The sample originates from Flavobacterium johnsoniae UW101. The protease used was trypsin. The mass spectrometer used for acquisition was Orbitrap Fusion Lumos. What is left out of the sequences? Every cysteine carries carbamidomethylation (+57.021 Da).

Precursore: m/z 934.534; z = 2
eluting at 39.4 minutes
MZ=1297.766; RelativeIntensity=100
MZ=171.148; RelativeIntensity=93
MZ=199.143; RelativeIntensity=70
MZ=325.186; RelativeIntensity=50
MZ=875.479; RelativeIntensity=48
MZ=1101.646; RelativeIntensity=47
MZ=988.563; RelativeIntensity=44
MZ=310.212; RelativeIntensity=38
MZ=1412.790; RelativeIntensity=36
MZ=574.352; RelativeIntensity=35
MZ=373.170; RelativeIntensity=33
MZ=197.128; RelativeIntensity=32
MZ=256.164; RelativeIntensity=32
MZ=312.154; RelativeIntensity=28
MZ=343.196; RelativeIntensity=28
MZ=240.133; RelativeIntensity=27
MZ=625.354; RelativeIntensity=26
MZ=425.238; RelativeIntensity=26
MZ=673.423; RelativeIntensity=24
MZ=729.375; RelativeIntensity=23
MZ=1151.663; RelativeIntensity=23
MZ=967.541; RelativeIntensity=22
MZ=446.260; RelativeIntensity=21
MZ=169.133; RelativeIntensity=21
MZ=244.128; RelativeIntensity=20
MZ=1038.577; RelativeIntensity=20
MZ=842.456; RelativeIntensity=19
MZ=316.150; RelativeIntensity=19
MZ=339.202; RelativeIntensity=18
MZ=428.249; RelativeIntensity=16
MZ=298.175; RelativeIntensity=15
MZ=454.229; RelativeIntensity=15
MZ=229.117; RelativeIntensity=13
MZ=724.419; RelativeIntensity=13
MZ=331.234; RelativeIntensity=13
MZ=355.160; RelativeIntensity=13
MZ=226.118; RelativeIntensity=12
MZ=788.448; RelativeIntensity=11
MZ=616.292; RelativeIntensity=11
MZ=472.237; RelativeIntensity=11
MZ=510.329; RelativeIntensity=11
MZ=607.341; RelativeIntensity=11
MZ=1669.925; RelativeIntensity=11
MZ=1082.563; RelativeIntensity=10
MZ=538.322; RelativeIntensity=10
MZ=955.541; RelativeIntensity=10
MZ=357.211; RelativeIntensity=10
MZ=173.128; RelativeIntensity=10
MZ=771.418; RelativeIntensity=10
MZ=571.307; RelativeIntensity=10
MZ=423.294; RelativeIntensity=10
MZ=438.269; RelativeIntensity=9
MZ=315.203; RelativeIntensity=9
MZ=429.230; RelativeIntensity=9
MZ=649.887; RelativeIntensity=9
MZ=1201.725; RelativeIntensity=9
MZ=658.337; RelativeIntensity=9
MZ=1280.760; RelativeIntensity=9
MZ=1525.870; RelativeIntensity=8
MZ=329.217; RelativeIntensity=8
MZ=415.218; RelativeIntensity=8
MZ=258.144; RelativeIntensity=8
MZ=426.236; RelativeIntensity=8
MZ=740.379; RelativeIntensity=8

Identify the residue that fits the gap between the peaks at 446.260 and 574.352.
The residue matching the gap of 128.092 is lysine (K), residue mass 128.095.

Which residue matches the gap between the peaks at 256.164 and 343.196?
The step is 87.032; serine (S) has residue mass 87.032 and matches it.

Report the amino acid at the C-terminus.
Lysine, symbol K.

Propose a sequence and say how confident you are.
1. VVGSIDPVLLSDVKDAIK [99%]

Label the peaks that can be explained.
- 169.13: internal PV-CO
- 171.15: a2
- 197.13: internal PV
- 199.14: b2
- 229.12: internal ID
- 240.13: internal GSI-H2O
- 244.13: internal KD
- 256.16: b3
- 258.14: internal GSI
- 310.21: internal PVL
- 312.15: internal DPV
- 315.20: a4
- 316.15: internal SID
- 325.19: b4-H2O
- 331.23: y3
- 343.20: b4
- 357.21: internal VGSI
- 373.17: internal GSID
- 415.22: internal LSDV
- 423.29: internal PVLL
- 425.24: internal IDPV
- 428.25: y4-H2O
- 429.23: y4-NH3
- 438.27: b5-H2O
- 446.26: y4
- 510.33: internal PVLLS
- 571.31: b6
- 574.35: y5
- 625.35: internal PVLLSD
- 673.42: y6
- 771.42: y7-NH3
- 788.45: y7
- 875.48: y8
- 988.56: y9
- 1101.65: y10
- 1297.77: y12
- 1412.79: y13
- 1525.87: y14
- 1669.93: y16

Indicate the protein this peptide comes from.
Uncharacterized protein (Fjoh_3614, A5FDT9), residues 117 to 134.

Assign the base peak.
m/z 1297.766, ion y12, the last 12 residues (PVLLSDVKDAIK), charge 1+.

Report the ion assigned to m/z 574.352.
The ion y5 accounts for m/z 574.352: the last 5 residues (KDAIK), charge 1+.

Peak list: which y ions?
y3, y4, y5, y6, y7, y8, y9, y10, y12, y13, y14 and y16.